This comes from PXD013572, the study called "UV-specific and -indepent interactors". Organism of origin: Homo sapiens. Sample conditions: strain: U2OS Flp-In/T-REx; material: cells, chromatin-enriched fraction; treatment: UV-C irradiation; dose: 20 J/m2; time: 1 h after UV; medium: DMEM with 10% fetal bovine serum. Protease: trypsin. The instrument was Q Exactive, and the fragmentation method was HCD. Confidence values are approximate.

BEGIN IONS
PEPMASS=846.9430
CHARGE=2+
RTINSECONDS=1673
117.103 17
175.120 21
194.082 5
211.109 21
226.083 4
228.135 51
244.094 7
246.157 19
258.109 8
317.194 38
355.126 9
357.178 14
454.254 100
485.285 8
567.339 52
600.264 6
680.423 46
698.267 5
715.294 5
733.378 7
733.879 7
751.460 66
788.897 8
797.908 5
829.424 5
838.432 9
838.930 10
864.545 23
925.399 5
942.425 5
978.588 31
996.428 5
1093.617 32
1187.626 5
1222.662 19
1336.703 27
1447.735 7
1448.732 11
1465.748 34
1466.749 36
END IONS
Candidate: VQENEDNLALIHAAR
Confidence in the match: 99%
Other contenders: nothing close
Monoisotopic mass: 1691.8591 Da
Precursor error: +7.3 ppm
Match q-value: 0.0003
Source protein: UV-stimulated scaffold protein A (UVSSA, Q2YD98)
Protein positions: 316-330
Protein's organism: Homo sapiens
Measured neutral mass: 1691.871 Da
Stretches of unproven order: V1-Q2
Peaks accounted for: y4 = 454.254 | y7 = 751.460 | y5 = 567.339 | b2 = 228.135 | y6 = 680.423 | y3 = 317.194 | y13 iso1 = 1466.749 | y13 = 1465.748 | y10 = 1093.617 | y9 = 978.588 | y12 = 1336.703 | y8 = 864.545 | y1 = 175.120 | b2-NH3 = 211.109 | y2 = 246.157 | y11 = 1222.662 | b3 = 357.178 | y13-NH3 = 1448.732 | precursor-NH3²⁺ iso1 = 838.930 | precursor-NH3²⁺ = 838.432 | y14-NH3²⁺ = 788.897 | QE internal = 258.109 | b13 = 1447.735 | EN internal = 244.094 | y13²⁺ iso1 = 733.879 | y13²⁺ = 733.378 | b5 = 600.264 | b8 = 942.425 | b6 = 715.294 | b8-NH3 = 925.399 | b6-NH3 = 698.267 | b9-NH3 = 996.428 | EN-H2O internal = 226.083